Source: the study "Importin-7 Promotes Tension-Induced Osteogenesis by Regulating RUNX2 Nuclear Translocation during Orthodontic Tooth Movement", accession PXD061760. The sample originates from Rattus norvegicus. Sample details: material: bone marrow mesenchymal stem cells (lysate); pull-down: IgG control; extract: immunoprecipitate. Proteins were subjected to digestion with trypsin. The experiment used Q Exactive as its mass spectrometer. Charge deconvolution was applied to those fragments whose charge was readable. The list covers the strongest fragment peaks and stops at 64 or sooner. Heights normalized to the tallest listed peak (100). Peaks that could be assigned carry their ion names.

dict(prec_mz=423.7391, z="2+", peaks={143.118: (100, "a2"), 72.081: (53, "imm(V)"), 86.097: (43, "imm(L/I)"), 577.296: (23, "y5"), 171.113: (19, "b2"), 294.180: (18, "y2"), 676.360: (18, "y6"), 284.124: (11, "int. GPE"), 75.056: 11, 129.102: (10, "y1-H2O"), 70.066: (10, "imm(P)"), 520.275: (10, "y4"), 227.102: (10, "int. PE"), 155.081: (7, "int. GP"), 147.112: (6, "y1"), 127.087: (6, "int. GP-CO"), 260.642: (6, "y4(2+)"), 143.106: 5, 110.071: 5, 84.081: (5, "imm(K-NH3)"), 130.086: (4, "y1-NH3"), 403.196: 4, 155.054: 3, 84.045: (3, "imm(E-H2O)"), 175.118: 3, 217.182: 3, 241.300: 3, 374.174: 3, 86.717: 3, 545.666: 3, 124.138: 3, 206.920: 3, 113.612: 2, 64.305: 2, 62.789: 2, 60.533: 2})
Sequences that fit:
- GIVGPEFK	secure, 99%
PTMs: none
Molecular formula: C40H63N9O11
Calculated mass: 845.4647 Da
Matched intensity: 86%
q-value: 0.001
Taxon: Rattus norvegicus
Measured neutral mass: 845.464 Da
Cleavage: one end was not made by the enzyme
Stretches of unproven order: G1-I2, P5-E6